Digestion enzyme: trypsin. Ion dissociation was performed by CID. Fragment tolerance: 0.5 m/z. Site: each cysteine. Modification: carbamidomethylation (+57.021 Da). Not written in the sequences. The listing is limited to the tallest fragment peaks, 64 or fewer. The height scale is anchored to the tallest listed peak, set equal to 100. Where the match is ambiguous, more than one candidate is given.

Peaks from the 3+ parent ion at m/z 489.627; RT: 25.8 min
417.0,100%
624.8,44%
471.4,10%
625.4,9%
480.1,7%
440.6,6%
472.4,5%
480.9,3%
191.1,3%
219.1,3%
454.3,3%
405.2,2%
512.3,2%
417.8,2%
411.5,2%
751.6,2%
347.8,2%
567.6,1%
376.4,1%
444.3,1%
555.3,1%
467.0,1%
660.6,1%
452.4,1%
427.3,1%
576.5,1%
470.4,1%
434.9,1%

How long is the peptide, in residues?
Residue count: 12.

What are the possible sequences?
FAPQK[Label:13C(6)15N(2)]K[Label:13C(6)15N(2)]PVQIER[Label:13C(6)15N(4)]
P(correct): 99%

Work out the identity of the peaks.
191.1: a(2), 219.1: b(2), 417.0: y(10) 3+, 624.8: y(10) 2+

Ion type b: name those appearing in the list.
b2.

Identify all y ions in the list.
y10.

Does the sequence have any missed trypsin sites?
Zero.

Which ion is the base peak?
m/z 417.0 = y(10) 3+; the last 10 residues (PQKKPVQIER), charge 3+.